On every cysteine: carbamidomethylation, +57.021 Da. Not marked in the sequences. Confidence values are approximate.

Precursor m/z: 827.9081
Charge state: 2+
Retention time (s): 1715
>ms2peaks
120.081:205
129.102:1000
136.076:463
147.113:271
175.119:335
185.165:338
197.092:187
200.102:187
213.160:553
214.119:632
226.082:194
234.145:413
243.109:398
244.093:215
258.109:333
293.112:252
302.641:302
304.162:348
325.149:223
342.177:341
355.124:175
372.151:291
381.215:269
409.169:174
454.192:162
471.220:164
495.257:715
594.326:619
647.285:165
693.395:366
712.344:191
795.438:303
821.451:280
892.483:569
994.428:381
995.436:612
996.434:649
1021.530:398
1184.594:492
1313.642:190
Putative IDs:
- VNQEYEAQVVNFSK: 99%
Molecular formula: C73H111N19O25
Theoretical neutral mass: 1653.7999 Da
Error: +1.1 ppm
Backbone bonds with an ion: 12 of 13
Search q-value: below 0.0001
Protein's organism: Echinococcus multilocularis
Neutral mass: 1653.802 Da
Order taken from the database: V1-N2
Ions assigned:
  129.102 y1-H2O
  495.257 y4
  214.119 b2
  594.326 y5
  892.483 y8
  1184.594 y10
  136.076 Y immonium
  234.145 y2
  1021.530 y9
  243.109 internal-NQ
  693.395 y6
  342.177 b3
  258.109 internal-QE
  372.151 internal-NQE
  821.451 y7
  147.113 y1
  381.215 y3
  293.112 internal-EY
  325.149 b3-NH3
  120.081 F immonium
  712.344 y12-H2O++
  1313.642 y11
  197.092 b2-NH3
  200.102 internal-AQ
  471.220 b4
  454.192 b4-NH3

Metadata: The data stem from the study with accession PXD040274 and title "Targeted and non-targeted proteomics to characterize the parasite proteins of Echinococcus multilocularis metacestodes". Sample origin: Echinococcus multilocularis. Recorded for this sample: material: metacestode vesicle tissue; method: nanoLC C18, Q Exactive, data-dependent label-free. The digest was prepared with trypsin. Fragmentation type: HCD.